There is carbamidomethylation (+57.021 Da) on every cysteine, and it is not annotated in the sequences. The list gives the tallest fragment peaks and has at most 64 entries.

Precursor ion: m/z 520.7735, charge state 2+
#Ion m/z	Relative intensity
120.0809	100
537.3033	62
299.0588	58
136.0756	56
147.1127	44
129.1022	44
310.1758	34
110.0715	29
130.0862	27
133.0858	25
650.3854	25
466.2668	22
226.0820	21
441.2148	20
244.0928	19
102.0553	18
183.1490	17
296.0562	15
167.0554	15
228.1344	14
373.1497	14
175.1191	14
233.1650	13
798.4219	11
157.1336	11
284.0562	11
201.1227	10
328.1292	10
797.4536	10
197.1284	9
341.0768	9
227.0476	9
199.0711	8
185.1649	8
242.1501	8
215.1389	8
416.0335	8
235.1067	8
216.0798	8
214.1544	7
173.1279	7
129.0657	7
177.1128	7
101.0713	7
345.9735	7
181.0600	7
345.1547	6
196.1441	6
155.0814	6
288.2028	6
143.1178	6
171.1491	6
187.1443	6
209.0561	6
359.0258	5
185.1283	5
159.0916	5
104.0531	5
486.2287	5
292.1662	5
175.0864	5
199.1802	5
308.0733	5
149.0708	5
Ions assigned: 147.1127 = y1 +K; 310.1758 = y2 +Y; 466.2668 = y4 +GV; 537.3033 = y5 +A; 650.3854 = y6 +I; 797.4536 = y7 +F; 244.0928 = b2 +EN; 129.1022 = y1-H2O; 130.0862 = y1-NH3; 292.1662 = y2-H2O; 226.0820 = b2-H2O; 373.1497 = b3-H2O; 102.0553 = a1; 101.0713 = int. AG-CO; 129.0657 = int. AG; 157.1336 = int. IA-CO; 185.1283 = int. IA; 228.1344 = int. AGV; 242.1501 = int. IAG; 120.0809 = Imm-F; 136.0756 = Imm-Y
Possible sequences:
1. ENFIAGVYK (near certain)
Monoisotopic mass: 1039.5338 Da; Error: -1.3 ppm; Matched intensity: 55%; Backbone bonds with an ion: 6 of 8

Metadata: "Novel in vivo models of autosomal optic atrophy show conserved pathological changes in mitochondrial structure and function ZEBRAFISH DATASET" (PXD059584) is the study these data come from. Species: Danio rerio. Sample conditions: material: larval heads. The protein sample was treated with trypsin for digestion. Data were collected on Q Exactive. The software merged each recognised isotope cluster into one peak at charge 1.